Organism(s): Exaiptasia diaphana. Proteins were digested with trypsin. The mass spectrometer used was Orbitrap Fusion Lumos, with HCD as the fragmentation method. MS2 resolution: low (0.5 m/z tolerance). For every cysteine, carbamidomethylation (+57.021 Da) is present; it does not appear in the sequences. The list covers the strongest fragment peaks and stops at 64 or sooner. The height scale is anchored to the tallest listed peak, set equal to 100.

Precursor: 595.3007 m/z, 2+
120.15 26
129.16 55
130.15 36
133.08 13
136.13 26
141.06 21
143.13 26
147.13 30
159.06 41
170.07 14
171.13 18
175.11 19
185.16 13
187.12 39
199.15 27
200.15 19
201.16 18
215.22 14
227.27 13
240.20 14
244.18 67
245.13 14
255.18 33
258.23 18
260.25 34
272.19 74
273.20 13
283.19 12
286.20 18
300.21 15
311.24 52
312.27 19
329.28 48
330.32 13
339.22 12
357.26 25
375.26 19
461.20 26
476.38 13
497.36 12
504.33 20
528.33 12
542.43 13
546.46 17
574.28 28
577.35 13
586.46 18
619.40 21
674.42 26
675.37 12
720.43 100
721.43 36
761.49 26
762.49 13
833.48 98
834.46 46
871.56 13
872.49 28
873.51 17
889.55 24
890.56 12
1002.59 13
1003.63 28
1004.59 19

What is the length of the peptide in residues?
Residues: 11.

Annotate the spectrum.
147.13 -> y1, 260.25 -> y2, 375.26 -> y3, 504.33 -> y4, 619.40 -> y5, 720.43 -> y6, 833.48 -> y7, 1003.63 -> y9, 187.12 -> b2, 244.18 -> b3, 357.26 -> b4, 129.16 -> y1-H2O, 339.22 -> b4-H2O, 159.06 -> a2, 329.28 -> a4, 586.46 -> p-H2O²⁺, 721.43 -> y6 iso1, 834.46 -> y7 iso1, 1004.59 -> y9 iso1

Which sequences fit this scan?
1. ADGLITDEDIK (almost certain, 99%)

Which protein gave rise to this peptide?
Death domain-containing protein (A0A913XRE7), residues 534 to 544; it is shared, with other genes numbering 1.